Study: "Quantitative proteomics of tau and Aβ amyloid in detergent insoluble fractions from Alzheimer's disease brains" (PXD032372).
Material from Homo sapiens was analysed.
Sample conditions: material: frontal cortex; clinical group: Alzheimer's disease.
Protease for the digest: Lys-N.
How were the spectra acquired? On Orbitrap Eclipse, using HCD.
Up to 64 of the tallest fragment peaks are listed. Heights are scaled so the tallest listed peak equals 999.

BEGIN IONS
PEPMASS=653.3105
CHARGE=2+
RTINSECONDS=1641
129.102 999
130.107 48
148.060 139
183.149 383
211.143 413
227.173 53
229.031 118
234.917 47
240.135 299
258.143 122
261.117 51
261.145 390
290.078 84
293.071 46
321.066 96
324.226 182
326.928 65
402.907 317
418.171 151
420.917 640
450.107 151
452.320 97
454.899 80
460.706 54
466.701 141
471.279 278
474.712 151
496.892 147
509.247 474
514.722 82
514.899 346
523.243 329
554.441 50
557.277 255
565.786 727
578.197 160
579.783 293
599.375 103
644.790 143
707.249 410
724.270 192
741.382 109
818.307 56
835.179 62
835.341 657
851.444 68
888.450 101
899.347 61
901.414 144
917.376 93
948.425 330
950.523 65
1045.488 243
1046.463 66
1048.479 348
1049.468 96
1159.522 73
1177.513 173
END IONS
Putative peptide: KEC[Carbamidomethyl]C[Carbamidomethyl]EKPLLE
Certainty: firm
Mods: carbamidomethylation on C3 and carbamidomethylation on C4
Theoretical neutral mass: 1304.6105 Da
Error: -3.1 ppm
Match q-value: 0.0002
Organism: Homo sapiens
Measured neutral mass: 1304.606 Da
Assignments:
  148.060 y1
  261.145 y2
  471.279 y4
  599.375 y5
  888.450 y7
  1048.479 y8
  1177.513 y9
  258.143 b2
  418.171 b3
  578.197 b4
  707.249 b5
  835.341 b6
  466.701 b7(2+)
  1045.488 b8
  523.243 b8(2+)
  579.783 b9(2+)
  1159.522 y9-18
  240.135 b2-18
  818.307 b6-17
  514.722 b8-17(2+)
  644.790 p-17(2+)
  324.226 int PLL
  450.107 int EC[Carbamidomethyl]C[Carbamidomethyl]
  452.320 int KPLL